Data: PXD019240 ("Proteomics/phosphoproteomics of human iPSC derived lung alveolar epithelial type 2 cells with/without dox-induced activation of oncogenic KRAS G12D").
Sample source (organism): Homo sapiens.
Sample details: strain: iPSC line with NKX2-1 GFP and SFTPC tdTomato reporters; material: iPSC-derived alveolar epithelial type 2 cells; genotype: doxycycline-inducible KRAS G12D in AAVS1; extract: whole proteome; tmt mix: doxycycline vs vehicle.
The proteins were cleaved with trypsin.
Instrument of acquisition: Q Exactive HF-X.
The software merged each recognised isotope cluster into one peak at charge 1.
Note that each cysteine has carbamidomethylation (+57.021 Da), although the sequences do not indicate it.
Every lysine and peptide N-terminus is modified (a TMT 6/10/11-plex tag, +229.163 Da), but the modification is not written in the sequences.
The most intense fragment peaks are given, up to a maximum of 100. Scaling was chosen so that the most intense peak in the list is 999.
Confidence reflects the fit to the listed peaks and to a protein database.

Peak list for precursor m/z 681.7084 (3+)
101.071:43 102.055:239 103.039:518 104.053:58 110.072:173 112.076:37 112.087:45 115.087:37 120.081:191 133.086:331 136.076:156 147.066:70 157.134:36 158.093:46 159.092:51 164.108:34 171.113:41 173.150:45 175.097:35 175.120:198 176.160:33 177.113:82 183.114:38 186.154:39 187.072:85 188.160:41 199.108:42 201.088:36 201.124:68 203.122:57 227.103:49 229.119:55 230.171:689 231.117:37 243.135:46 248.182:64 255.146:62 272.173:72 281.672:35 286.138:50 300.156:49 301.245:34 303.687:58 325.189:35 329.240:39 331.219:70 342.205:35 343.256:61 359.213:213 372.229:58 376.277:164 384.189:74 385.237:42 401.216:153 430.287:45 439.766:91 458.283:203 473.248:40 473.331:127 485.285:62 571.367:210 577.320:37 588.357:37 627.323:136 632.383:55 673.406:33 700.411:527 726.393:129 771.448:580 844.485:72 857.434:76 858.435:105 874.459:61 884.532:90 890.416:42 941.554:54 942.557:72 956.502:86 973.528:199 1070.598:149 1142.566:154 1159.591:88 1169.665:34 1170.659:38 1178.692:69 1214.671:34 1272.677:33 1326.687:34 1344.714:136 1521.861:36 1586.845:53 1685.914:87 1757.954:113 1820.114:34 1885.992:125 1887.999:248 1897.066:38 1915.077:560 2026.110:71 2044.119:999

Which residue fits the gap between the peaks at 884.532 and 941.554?
The peaks are 57.022 apart, matching glycine (G) with residue mass 57.021.

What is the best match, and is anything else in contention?
EVLEALGEVMVSRPRE
P(correct): 99%
Alternative assignments: nothing close

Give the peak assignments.
102.055 → Imm-E
104.053 → Imm-M
112.087 → Imm-R-NH3
230.171 → whole tag
286.138 → internal GEV
300.156 → internal LGE
331.219 → a1
342.205 → internal VLE
359.213 → b1
384.189 → y3-NH3
401.216 → y3
430.287 → a2
458.283 → b2
571.367 → b3
627.323 → y5-NH3
700.411 → b4
726.393 → y6-NH3
771.448 → b5
857.434 → y7-NH3
874.459 → y7
884.532 → b6
941.554 → b7
956.502 → y8-NH3
973.528 → y8
1070.598 → b8
1142.566 → y10-NH3
1159.591 → y10
1169.665 → b9
1170.659 → b9 isotope
1272.677 → y11
1326.687 → y12-NH3